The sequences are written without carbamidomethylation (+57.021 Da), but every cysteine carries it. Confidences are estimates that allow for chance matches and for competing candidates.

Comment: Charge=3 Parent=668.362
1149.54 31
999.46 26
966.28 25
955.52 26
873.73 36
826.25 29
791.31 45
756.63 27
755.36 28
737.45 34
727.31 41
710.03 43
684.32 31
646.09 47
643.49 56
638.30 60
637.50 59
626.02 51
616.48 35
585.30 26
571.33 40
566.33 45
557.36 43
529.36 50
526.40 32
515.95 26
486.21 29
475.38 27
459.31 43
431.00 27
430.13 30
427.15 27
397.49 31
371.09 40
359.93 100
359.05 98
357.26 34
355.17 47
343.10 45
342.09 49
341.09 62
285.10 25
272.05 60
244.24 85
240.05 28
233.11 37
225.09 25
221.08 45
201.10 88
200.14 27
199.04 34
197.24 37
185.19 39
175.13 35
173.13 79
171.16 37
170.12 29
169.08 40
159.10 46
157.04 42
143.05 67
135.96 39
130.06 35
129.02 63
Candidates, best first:
* VGDITVVAVTGTVDM(ox)LTAPK	0.99
Mods: oxidation on M15
Theoretical neutral mass: 2002.0656 Da
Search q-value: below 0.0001
From protein: Anti-sigma factor antagonist (MSMEG_6127, A0R5B0)
Observed mass: 2002.064 Da
Order not fixed by the main ion series: V1-G2, I4-T5, G11-T12, D14-M15, L16-A18, P19-K20
Peak annotations: 129.02: a2 or y1-H2O | 157.04: b2 | 244.24: y2 | 272.05: b3 | 486.21: b5 | 515.95: y10-H2O++ | 529.36: y5 | 557.36: b12++ | 585.30: b6 | 684.32: b7 | 710.03: y14++ | 755.36: b8 | 791.31: y7 | 955.52: b10 | 1149.54: y11

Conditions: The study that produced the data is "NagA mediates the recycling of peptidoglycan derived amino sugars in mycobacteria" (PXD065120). In terms of species, the sample is from Mycolicibacterium smegmatis. Experimental condition: material: whole cells; medium: Middlebrook 7H9; time: mid-exponential phase (OD600 0.8); genotype: nagA deletion mutant. The proteins underwent trypsin digestion. What were the spectra measured on? Orbitrap Fusion. Low-resolution MS/MS; allow 0.5 m/z on fragment masses.